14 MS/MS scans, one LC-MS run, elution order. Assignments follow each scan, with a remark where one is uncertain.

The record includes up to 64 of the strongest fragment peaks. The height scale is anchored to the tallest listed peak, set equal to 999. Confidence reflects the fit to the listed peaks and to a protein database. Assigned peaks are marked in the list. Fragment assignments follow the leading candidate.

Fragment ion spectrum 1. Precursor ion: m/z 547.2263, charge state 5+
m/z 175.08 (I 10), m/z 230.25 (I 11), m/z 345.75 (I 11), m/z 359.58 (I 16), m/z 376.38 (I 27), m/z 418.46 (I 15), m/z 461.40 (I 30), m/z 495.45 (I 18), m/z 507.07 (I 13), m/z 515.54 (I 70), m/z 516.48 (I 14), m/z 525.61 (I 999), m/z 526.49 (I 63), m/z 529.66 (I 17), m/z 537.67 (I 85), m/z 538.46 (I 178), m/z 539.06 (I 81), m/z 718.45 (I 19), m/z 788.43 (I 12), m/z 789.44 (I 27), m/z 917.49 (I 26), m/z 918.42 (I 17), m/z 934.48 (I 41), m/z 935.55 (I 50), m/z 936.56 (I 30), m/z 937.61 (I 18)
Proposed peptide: no peptide assigned

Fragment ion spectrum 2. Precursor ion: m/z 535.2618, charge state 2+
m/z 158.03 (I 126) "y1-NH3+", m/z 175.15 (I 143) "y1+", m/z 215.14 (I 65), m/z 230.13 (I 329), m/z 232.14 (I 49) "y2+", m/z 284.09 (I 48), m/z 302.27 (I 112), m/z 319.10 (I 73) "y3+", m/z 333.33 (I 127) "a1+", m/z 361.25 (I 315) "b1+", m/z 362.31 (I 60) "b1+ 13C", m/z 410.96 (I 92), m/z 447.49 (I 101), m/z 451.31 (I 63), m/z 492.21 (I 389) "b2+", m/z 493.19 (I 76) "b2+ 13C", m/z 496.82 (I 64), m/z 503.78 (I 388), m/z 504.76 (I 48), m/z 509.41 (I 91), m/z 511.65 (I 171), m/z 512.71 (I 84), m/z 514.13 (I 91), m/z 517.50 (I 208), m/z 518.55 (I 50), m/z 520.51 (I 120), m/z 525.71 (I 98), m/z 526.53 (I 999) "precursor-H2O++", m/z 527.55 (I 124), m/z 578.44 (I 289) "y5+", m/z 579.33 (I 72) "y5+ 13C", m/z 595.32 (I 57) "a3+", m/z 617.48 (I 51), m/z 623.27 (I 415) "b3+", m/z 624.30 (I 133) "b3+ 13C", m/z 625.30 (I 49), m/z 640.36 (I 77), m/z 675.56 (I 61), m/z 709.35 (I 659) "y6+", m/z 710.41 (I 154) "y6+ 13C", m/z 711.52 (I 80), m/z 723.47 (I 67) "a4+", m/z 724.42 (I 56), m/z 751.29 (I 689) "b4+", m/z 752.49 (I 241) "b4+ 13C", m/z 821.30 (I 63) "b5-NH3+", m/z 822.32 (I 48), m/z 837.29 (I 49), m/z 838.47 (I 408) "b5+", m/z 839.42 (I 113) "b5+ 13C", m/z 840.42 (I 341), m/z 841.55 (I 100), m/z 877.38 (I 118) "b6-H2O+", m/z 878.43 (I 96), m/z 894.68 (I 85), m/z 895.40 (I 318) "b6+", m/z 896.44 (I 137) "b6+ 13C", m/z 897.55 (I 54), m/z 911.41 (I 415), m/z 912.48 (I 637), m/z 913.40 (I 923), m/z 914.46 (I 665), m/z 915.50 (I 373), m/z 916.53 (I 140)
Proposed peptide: (tmt)-MMMQSGR
Confidence in the match: 0.90
Matched intensity: 49%
Bond coverage: 6 of 6

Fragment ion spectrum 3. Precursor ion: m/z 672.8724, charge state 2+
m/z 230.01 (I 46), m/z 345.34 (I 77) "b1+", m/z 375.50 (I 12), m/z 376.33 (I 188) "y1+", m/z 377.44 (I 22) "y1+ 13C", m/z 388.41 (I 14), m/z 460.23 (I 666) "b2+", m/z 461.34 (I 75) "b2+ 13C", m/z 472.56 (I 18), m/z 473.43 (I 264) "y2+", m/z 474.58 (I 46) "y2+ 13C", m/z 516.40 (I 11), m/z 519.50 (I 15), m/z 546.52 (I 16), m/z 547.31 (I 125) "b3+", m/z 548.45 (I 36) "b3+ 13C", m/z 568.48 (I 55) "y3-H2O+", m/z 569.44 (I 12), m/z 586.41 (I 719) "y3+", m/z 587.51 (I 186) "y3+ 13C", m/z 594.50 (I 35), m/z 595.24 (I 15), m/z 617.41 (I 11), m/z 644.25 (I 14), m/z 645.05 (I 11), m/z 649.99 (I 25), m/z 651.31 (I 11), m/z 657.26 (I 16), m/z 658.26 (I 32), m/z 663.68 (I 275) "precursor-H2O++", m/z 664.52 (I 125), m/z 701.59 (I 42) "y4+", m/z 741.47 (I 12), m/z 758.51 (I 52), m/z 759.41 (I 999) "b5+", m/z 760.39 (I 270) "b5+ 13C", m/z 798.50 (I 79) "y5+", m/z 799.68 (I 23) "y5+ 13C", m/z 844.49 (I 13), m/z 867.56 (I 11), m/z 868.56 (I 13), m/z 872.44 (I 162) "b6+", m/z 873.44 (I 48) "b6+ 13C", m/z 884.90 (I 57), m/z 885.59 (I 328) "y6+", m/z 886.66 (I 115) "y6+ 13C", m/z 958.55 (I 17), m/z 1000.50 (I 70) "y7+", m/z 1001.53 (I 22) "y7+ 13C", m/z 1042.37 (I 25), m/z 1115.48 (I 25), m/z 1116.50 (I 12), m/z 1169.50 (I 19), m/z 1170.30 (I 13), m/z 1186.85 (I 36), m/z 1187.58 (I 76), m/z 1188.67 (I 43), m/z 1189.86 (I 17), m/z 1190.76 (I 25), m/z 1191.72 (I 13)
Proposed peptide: (tmt)-DDSPDLPK(tmt)
Confidence in the match: 0.98
Matched intensity: 84%
Bond coverage: 7 of 7
Organism: Bos taurus

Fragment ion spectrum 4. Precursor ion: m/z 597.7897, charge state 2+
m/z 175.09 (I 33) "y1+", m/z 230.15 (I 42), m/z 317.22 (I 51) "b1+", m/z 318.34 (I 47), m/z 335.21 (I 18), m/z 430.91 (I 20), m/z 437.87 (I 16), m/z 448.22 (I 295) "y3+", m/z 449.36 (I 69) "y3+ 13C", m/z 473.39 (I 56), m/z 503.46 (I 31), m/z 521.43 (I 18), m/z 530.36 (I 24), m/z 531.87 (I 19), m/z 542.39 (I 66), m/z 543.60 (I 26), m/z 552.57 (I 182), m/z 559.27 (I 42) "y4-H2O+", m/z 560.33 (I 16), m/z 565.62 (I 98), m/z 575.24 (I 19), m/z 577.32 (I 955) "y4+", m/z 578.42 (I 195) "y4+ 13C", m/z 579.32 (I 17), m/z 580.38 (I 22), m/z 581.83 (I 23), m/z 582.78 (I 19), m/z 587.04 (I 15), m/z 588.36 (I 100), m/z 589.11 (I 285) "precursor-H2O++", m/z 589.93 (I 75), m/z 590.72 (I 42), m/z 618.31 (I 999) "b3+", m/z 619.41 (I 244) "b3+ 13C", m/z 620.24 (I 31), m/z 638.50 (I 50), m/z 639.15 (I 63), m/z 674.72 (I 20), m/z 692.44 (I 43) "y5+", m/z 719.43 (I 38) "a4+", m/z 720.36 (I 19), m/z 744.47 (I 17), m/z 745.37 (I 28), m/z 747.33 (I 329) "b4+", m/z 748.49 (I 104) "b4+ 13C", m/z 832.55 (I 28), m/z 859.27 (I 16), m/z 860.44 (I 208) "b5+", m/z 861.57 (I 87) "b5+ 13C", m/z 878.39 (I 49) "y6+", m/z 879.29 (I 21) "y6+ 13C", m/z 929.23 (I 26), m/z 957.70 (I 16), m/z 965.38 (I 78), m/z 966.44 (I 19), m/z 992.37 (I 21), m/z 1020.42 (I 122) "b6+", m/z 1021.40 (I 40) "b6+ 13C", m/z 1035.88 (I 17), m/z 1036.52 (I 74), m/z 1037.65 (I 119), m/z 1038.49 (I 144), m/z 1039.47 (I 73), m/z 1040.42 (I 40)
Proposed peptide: (tmt)-SWDELC(cam)R
Confidence in the match: 0.70
Alternatives: (tmt)-SWDEIC(cam)R (prob. 0.25)
These differ only by I and L, which have the same mass.

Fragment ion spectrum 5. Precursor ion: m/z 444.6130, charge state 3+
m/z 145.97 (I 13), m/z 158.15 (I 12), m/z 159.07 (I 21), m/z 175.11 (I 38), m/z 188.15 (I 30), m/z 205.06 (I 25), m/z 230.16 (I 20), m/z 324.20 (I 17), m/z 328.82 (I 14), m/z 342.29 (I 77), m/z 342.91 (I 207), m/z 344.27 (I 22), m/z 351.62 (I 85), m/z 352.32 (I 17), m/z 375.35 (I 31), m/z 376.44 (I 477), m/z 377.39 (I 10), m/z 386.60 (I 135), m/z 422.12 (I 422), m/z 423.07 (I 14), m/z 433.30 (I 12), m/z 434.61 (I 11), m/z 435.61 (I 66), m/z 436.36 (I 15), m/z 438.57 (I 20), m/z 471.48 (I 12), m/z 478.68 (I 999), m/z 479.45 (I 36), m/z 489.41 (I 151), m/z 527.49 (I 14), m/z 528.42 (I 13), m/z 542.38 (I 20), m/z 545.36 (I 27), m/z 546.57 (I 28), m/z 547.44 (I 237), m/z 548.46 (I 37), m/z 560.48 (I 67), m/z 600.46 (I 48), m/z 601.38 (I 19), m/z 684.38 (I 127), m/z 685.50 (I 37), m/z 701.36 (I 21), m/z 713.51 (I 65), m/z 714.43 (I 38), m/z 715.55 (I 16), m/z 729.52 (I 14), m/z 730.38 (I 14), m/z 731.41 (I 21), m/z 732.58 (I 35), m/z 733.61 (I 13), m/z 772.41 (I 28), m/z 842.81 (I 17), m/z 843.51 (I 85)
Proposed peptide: no confident match

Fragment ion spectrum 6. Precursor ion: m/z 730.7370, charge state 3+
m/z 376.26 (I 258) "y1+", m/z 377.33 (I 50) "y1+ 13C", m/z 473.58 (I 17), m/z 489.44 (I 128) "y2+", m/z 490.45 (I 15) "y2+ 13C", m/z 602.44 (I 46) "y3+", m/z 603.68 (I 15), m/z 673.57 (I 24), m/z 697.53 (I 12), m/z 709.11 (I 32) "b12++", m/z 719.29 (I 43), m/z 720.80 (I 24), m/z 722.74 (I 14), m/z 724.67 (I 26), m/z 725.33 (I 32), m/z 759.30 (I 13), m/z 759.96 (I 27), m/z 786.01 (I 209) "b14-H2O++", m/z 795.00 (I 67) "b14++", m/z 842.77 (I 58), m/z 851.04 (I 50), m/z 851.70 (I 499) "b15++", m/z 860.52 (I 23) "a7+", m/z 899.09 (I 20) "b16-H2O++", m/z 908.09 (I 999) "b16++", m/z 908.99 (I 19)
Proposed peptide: (ac)-ASGGESK(tmt)NDDLATAILK(tmt)
Confidence in the match: 0.90
Matched intensity: 86%
Bond coverage: 4 of 16
Organism: Sparus aurata

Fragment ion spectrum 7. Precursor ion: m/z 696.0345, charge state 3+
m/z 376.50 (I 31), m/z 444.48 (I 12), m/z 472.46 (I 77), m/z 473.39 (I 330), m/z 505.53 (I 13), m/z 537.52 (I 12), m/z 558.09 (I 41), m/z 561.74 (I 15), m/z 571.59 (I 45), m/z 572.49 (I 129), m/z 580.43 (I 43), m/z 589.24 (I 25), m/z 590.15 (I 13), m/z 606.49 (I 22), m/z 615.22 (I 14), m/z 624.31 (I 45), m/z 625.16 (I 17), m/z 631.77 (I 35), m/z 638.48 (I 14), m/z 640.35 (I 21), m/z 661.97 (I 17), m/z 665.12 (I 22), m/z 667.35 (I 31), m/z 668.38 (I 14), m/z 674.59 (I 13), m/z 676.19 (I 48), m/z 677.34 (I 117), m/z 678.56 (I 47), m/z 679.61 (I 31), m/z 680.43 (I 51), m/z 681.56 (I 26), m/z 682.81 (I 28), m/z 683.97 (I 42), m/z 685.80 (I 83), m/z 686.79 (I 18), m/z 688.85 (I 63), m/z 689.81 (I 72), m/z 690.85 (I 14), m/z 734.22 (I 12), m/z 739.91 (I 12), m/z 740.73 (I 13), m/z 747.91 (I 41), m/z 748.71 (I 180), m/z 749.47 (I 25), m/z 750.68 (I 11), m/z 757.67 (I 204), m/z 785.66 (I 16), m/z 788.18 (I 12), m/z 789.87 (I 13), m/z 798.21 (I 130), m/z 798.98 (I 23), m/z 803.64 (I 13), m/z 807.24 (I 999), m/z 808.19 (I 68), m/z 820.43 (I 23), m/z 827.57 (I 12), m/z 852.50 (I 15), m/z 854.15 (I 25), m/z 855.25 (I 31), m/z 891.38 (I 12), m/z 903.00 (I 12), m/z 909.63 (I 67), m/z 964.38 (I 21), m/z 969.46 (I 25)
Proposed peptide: unassigned

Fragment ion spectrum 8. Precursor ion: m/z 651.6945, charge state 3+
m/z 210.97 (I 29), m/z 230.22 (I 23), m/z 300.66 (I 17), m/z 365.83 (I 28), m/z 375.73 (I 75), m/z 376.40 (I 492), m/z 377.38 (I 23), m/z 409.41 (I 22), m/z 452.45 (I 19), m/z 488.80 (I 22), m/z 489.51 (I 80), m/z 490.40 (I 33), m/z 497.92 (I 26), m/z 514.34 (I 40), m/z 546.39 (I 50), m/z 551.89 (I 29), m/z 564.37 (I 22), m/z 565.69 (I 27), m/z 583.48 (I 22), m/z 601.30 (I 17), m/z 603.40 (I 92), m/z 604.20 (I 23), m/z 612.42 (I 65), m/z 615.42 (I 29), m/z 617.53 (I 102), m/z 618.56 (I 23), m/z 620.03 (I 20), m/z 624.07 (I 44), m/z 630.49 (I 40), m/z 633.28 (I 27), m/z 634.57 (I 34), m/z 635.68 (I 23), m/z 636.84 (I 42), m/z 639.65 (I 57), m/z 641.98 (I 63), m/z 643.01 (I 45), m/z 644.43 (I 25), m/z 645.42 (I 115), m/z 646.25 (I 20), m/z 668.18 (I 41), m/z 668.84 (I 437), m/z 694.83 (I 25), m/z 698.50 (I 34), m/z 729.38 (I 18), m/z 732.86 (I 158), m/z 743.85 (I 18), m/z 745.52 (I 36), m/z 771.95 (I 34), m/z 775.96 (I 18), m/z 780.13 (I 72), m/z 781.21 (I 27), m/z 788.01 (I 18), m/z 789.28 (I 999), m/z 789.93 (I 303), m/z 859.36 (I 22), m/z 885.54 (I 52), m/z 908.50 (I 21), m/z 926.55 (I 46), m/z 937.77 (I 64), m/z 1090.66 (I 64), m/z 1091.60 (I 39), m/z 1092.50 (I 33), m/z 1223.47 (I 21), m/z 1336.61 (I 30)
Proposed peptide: unassigned

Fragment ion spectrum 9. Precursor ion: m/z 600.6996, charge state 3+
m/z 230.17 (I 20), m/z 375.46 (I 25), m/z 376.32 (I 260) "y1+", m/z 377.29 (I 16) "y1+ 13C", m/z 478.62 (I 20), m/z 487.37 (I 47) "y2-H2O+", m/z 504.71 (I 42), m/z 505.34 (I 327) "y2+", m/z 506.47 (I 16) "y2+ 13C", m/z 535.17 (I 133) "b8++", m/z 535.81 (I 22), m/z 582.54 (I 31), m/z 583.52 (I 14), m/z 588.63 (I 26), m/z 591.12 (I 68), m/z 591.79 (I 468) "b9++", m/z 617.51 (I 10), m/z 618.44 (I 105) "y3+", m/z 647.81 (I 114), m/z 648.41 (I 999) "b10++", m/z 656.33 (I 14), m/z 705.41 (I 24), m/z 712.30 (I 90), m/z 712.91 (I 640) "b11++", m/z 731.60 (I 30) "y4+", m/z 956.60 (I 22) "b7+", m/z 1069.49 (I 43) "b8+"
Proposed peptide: (tmt)-LADQEAVIILEK(tmt)
Confidence in the match: 0.90
Matched intensity: 86%
Bond coverage: 5 of 11
Organism: Sparus aurata

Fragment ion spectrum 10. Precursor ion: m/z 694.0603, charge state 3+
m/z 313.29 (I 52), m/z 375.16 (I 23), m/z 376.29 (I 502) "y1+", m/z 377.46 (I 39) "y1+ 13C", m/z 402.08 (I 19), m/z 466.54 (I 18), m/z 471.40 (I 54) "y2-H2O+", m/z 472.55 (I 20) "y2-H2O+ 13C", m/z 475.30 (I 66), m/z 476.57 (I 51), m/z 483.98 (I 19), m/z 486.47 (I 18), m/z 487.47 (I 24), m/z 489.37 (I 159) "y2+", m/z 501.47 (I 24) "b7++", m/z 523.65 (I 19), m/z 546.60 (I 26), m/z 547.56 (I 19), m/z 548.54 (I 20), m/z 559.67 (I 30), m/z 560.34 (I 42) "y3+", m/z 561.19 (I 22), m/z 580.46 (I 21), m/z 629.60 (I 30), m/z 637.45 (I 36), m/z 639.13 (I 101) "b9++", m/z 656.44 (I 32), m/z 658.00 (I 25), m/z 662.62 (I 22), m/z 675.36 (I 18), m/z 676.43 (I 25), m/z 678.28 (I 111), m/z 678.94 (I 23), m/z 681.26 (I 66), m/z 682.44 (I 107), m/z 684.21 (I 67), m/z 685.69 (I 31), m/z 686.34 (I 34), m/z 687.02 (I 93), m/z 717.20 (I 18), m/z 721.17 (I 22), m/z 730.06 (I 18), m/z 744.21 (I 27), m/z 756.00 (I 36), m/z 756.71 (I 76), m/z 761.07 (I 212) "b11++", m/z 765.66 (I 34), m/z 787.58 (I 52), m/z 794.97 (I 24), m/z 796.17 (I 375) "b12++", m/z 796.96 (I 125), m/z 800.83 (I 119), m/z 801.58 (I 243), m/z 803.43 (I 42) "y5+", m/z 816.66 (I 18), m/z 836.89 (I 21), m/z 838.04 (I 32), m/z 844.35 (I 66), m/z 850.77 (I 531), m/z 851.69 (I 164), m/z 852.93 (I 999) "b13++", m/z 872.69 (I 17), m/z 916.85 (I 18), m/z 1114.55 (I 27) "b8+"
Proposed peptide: (tmt)-GIPFDLELYNEALK(tmt)
Confidence in the match: 0.90
Matched intensity: 48%
Bond coverage: 6 of 13
Organism: Sparus aurata

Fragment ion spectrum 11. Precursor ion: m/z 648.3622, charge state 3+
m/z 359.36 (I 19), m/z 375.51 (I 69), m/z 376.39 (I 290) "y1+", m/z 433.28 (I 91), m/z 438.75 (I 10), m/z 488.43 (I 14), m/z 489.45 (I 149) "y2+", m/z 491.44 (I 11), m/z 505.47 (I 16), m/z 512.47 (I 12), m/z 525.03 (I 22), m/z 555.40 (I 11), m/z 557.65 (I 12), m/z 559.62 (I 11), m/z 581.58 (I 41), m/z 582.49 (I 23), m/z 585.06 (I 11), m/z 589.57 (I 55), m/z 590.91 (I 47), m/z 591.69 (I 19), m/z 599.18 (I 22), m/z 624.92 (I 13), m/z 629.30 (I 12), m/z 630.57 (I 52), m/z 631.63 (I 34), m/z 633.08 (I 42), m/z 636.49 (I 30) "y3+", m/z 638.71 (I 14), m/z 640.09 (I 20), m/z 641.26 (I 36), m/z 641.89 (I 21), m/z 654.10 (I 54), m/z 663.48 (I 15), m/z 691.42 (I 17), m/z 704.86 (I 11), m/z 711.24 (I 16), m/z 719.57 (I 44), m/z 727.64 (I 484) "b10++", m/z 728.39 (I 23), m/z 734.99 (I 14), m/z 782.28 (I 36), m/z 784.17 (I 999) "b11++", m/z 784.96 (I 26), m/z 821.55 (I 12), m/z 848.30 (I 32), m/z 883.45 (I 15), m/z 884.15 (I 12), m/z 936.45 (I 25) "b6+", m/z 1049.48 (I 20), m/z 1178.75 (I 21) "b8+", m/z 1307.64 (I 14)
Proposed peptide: (tmt)-YVTDIDLEEFIK(tmt)
Confidence in the match: 0.90
Matched intensity: 64%
Bond coverage: 5 of 11
Organism: Sparus aurata

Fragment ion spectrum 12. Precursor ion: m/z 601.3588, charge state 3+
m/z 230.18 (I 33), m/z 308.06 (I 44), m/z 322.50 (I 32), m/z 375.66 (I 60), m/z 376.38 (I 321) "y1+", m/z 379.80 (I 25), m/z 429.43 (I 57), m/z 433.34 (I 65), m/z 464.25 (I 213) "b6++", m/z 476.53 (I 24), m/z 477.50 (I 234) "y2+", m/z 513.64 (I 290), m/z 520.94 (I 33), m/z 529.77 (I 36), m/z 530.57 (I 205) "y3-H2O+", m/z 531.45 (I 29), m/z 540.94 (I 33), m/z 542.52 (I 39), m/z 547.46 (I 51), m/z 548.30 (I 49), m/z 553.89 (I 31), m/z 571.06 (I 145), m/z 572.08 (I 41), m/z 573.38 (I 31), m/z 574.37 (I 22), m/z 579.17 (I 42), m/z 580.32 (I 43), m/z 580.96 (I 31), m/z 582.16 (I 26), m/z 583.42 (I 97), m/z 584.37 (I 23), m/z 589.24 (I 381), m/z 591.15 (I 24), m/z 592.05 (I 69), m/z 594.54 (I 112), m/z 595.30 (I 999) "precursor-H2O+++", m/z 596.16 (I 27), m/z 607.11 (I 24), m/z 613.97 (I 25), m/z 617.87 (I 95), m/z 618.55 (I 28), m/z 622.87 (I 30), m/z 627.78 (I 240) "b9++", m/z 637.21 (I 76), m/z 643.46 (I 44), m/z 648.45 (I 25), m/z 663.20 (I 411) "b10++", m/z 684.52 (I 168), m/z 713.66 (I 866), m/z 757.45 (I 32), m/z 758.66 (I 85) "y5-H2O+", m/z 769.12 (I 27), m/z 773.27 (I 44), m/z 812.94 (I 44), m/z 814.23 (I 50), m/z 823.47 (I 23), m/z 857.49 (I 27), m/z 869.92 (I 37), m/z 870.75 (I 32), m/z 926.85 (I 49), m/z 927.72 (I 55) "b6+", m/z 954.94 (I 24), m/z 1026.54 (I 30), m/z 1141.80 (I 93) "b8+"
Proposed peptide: (tmt)-DIVEQIVDLATK(tmt)
Confidence in the match: 0.99
Matched intensity: 43%
Bond coverage: 5 of 11
Organism: Sparus aurata

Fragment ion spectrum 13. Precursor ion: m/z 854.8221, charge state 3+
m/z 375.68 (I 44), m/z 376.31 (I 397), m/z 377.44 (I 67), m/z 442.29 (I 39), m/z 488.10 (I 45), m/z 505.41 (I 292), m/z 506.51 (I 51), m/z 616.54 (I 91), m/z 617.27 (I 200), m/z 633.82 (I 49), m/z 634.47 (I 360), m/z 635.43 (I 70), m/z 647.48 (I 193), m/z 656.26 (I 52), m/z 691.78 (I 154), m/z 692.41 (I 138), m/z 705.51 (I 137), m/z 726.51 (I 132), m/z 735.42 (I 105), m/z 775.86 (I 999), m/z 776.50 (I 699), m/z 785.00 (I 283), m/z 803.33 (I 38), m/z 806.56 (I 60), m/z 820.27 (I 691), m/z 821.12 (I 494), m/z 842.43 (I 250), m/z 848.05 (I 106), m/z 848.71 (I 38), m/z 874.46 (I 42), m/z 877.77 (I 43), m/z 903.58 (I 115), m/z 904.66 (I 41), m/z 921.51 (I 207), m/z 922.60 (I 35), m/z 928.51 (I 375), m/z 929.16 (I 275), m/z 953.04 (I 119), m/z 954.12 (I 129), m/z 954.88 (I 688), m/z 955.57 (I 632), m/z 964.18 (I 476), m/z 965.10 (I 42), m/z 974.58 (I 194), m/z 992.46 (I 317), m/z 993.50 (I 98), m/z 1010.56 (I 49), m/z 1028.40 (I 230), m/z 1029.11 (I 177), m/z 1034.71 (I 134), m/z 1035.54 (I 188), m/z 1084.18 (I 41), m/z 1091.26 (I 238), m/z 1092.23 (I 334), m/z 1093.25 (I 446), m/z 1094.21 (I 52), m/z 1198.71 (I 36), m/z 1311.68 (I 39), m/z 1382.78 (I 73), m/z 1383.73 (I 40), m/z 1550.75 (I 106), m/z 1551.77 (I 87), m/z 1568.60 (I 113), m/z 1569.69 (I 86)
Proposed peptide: no confident match

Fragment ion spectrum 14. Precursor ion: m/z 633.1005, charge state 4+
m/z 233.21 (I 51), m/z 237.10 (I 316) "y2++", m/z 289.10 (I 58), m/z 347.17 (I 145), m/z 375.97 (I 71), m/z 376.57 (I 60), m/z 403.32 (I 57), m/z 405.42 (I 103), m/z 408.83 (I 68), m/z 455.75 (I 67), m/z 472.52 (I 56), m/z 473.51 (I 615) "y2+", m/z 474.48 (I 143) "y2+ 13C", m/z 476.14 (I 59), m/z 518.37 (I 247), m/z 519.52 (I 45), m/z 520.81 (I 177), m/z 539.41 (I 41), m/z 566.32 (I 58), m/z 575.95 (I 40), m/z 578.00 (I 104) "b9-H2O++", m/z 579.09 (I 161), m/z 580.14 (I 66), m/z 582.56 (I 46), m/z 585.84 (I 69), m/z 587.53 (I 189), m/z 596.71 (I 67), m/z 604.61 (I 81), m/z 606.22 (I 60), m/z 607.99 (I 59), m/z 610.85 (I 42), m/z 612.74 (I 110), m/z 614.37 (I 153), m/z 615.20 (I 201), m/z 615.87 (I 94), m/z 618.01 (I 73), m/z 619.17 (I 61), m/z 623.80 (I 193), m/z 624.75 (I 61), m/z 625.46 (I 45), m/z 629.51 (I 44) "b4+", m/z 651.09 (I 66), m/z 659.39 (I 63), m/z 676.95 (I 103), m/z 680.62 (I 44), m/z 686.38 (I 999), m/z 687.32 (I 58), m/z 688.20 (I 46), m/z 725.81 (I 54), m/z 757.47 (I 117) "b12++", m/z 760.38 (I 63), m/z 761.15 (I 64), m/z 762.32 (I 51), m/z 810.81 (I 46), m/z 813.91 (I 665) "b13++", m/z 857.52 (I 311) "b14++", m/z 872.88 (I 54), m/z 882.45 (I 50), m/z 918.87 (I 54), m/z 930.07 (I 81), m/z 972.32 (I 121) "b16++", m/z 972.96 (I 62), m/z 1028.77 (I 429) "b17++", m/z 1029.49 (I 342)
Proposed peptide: (tmt)-GDLNPAIDFLDLLSDDIPK(tmt)
Confidence in the match: 0.90
Matched intensity: 34%
Bond coverage: 6 of 18
Organism: Sparus aurata

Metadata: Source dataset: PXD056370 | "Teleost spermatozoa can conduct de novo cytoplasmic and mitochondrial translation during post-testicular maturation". The analysed material came from Sparus aurata. Proteolysis: trypsin. The data were collected using CID fragmentation. Fragments were measured at unit resolution, so match them within 0.5 m/z.